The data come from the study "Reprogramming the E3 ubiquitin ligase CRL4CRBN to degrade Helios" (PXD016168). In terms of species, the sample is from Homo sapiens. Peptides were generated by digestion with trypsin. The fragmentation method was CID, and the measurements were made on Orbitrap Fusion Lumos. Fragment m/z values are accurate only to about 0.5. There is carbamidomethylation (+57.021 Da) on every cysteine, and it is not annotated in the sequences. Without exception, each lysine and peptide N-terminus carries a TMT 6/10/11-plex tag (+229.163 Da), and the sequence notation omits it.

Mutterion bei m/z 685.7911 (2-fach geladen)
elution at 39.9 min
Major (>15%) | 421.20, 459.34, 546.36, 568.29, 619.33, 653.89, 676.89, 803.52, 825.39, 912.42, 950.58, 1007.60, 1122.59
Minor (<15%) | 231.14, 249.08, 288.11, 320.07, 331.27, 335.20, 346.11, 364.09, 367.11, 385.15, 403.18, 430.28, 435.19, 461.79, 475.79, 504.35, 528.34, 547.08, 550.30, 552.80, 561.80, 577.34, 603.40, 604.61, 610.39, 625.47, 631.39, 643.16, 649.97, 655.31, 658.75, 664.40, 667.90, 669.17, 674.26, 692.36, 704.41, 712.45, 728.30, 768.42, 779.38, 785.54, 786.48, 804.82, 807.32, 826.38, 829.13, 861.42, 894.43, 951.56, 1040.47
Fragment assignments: 249.08: y2; 364.09: y3; 421.20: y4; 568.29: y5; 728.30: y6; 825.39: y7; 912.42: y8; 1040.47: y9; 331.27: b1; 459.34: b2; 546.36: b3; 803.52: b5; 950.58: b6; 1007.60: b7; 1122.59: b8; 231.14: y2-H2O; 403.18: y4-H2O; 550.30: y5-H2O; 807.32: y7-H2O; 894.43: y8-H2O; 625.47: b4-H2O; 676.89: parent-H2O^2; 826.38: y7 isotope; 951.56: b6 isotope
Plausible peptides:
#1 TQSPCFGDDD [confident, 99%]
PTMs: only the fixed ones
Calculated monoisotopic mass: 1369.5659 Da
Precursor mass error: +1.3 ppm
Backbone bonds with an ion: 8 of 9
From protein: Secernin-1 (SCRN1, Q12765)
Location: 320-329
Measured neutral mass: 1369.568 Da
Residues the ladder does not order: none